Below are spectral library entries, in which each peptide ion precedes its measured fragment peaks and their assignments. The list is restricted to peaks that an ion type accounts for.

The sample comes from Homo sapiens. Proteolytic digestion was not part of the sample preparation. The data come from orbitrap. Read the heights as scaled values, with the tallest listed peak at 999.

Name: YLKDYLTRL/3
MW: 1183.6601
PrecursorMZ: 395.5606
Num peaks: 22
136.076 999 Imm-Y
242.187 29 internal LK
244.130 29 internal KD
249.160 81 a2
251.103 31 internal DY-28
271.177 45 y2-17
279.098 31 internal DY
288.204 38 y2
357.213 41 internal LKD
372.225 23 y3-17
389.251 428 y3
407.193 24 internal KDY
492.282 66 a4
502.335 146 y4
503.249 17 b4-17
520.276 57 b4
655.345 22 a5
665.397 195 y5
683.340 29 b5
762.416 35 y6-18
780.424 453 y6
908.516 116 y7
Confidence: almost certain

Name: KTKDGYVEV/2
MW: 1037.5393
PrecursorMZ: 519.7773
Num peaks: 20
118.086 425 y1
136.076 573 Imm-Y
212.139 41 b2-18
229.118 999 y2-18
230.150 110 b2
336.120 116 internal DGY
345.176 56 internal TKD
358.245 66 b3
435.187 74 internal DGYV
464.214 73 internal KDGY
665.362 436 a6
675.346 95 b6-18
676.331 45 b6-17
693.357 394 b6
764.429 906 a7
774.416 69 b7-18
792.425 295 b7
809.404 47 y7
903.457 51 b8-18
921.467 77 b8
Confidence: almost certain

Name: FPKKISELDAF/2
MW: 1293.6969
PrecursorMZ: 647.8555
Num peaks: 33
120.081 999 Imm-F
159.076 129 internal DA-28
166.086 533 y1
187.071 94 internal DA
189.087 45 internal SE-28
201.123 27 internal IS
217.082 84 internal SE
217.134 152 a2
226.155 129 internal PK
229.119 53 internal LD
237.124 144 y2
245.129 93 b2
257.198 39 internal KK
330.166 37 internal ISE
354.251 28 internal PKK
355.213 36 b3-18
370.282 30 internal KKI
373.223 49 b3
445.193 29 internal SELD
467.334 45 internal PKKI
472.283 32 b8(2+)
501.319 60 b4
529.798 57 b9(2+)
596.391 53 b5-18
614.402 65 b5
683.410 134 internal PKKISE
701.431 31 b6
830.478 93 b7
915.564 146 a8
943.562 67 b8
1050.583 30 y9
1058.587 46 b9
1129.624 70 b10
Confidence: almost certain

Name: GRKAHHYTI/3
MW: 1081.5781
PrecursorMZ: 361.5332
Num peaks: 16
110.071 815 Imm-H
112.087 50 Imm-R-17
132.102 232 y1
136.076 685 Imm-Y
197.104 70 b2-17
214.130 51 b2
233.150 69 y2
275.664 54 b5(2+)
335.189 146 b6-18(2+)
416.720 69 b7-18(2+)
522.326 107 a5
550.322 150 b5
659.384 999 a6
687.378 854 b6
822.447 414 a7
850.443 239 b7
Confidence: almost certain

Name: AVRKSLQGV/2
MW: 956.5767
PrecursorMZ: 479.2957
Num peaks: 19
118.086 368 y1
143.118 331 a2
171.113 88 b2
175.108 226 y2
285.156 166 y3-18
327.214 212 b3
470.783 110 prec-17(2+)
514.344 70 a5
524.328 76 b5-18
542.338 182 b5
627.430 999 a6
655.425 246 b6
755.488 90 a7
770.451 82 y7-17
783.484 291 b7
787.476 80 y7
812.510 77 a8
840.503 82 b8
957.586 295 prec
Confidence: almost certain

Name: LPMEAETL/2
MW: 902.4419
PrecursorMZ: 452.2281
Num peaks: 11
132.102 999 y1
183.149 301 a2
211.144 284 b2
233.150 278 y2
324.175 113 b3-18
342.186 84 b3
471.227 354 b4
514.270 155 a5
542.263 193 b5
643.312 129 a6
671.305 118 b6
Confidence: almost certain